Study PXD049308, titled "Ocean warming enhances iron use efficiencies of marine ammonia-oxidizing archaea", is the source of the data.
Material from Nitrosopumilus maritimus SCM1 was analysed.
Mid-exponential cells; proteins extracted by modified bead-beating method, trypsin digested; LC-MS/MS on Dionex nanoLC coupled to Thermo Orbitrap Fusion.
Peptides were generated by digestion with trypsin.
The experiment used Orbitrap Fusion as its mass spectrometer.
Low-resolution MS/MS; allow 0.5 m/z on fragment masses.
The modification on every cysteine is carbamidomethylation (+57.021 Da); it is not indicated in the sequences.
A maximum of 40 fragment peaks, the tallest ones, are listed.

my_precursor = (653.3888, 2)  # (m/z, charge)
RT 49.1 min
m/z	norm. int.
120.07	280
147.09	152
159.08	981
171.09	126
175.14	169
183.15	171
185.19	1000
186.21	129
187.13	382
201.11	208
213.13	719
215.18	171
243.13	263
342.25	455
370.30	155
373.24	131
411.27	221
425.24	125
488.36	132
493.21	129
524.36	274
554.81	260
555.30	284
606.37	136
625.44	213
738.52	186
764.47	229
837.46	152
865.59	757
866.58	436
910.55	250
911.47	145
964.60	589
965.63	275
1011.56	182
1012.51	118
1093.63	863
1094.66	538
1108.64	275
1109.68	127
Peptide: VLEVTLYDILK
Est. probability: 99%
Modified residues: none | Error: +3.0 ppm | From protein: Small ribosomal subunit protein eS1 (rps3ae, A9A4V4) | Location: 46-56 | Measured neutral mass: 1304.763 Da
Fragment assignments: y(1) 147.09; a(2) 185.19; b(2) 213.13; y(2)-NH3 243.13; b(3) 342.25; y(3) 373.24; y(4) 488.36; b(5)-H2O 524.36; y(6) 764.47; y(7) 865.59; y(7) iso1 866.58; y(8) 964.60; y(8) iso1 965.63; y(9) 1093.63; y(9) iso1 1094.66